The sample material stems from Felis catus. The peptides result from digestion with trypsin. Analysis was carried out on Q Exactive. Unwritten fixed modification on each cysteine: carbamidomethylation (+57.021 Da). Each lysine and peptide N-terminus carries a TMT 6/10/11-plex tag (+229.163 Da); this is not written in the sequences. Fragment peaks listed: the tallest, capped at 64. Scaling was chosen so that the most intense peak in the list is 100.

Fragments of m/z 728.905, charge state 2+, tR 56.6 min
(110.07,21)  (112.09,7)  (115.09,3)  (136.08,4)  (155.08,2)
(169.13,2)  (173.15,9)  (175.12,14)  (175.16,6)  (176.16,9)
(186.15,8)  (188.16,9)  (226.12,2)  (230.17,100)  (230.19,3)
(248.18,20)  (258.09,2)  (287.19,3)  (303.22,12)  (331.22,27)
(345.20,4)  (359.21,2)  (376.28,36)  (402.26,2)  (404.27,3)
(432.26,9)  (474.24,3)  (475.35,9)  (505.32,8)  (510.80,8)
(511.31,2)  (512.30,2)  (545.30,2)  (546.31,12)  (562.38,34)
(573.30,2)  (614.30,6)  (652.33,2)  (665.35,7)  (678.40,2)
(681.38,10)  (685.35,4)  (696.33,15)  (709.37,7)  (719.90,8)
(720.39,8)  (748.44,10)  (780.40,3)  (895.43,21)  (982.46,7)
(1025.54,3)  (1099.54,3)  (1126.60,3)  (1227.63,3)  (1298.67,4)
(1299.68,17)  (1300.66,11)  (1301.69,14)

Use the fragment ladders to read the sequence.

With m/z 728.905 and charge 2+, the precursor has a neutral mass of 1455.795 Da.

Starting from water plus a proton (19.018), the y series reads from the C-terminus:
y1 376.28: +357.26 = K(+229.16)
y2 475.35: +99.07 = V
y3 562.38: +87.03 = S
y? 1126.60: +564.22 = residues left unassigned
Subtracting the last y ion from MH+: 330.20 = T with the terminal +229.16

b-ion ladder, read starting at the N-terminus, from a single proton (1.007):
b1 331.22: +330.21 = T with the terminal +229.16
b2 402.26: +71.04 = A
b? 780.40: +378.14 = residues left unassigned
b? 895.43: +115.03 = D
b? 982.46: +87.03 = S
MH+ minus water minus the last b ion: 456.33 = tentatively K(+229.16) + V, order unknown

That gives TA{378.14}DSVK; these steps do not settle the rest.

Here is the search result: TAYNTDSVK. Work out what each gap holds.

378.14 = YNT (calculated 378.154)
Whole peptide: calculated 1455.798 Da, measured 1455.795.

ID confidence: 0.99
Marked peaks:
230.17 → intact tag
376.28 → y1
562.38 → y3
331.22 → b1
895.43 → b6
303.22 → a1
475.35 → y2
720.39 → parent-NH3++
719.90 → parent-H2O++
982.46 → b7
136.08 → immonium Y
780.40 → b5
1126.60 → y8
402.26 → b2